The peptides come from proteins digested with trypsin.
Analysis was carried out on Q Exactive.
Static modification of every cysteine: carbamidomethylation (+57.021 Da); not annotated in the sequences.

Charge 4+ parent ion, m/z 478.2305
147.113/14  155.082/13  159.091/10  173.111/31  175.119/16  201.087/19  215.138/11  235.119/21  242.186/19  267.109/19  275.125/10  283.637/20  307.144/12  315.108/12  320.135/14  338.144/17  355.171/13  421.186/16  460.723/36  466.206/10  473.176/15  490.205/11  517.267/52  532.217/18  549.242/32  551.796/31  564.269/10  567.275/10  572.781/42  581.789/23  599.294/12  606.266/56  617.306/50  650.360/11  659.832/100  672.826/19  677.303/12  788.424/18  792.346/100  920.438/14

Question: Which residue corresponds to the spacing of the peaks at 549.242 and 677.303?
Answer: The gap amounts to 128.061; the matching residue is glutamine (Q) at residue mass 128.059.

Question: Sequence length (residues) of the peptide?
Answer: The peptide is 16 residues long.

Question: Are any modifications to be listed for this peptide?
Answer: No, none.

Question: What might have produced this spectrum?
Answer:
- NPHEAQAELKWGQNCK - high

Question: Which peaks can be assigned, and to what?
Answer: y1 = 147.11; imm. W = 159.09; EA internal = 201.09; PH internal = 235.12; LK internal = 242.19; HE internal = 267.11; b5^2 = 275.13; y2 = 307.14; HEA-H2O internal = 320.14; HEA internal = 338.14; y3 = 421.19; y7^2 = 460.72; HEAQ internal = 466.21; y8^2 = 517.27; b5-NH3 = 532.22; b5 = 549.24; y9-H2O^2 = 572.78; y9^2 = 581.79; y15^3 = 599.29; y5 = 606.27; y10^2 = 617.31; b12-NH3^2 = 672.83; b6 = 677.30; y6 = 792.35; y7 = 920.44

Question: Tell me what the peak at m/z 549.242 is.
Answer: What appears at m/z 549.242 is b5, namely the first 5 residues (NPHEA), charge 1+.

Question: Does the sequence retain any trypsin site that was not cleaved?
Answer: Uncut after K10; total 1.

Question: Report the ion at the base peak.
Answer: Peak m/z 792.346 -> y6: the last 6 residues (WGQNCK), charge 1+.

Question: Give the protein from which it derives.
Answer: Vitellogenin B1 (vtg b1, Q7SZF6), residues 1401 to 1416; it is shared, with other genes numbering 3.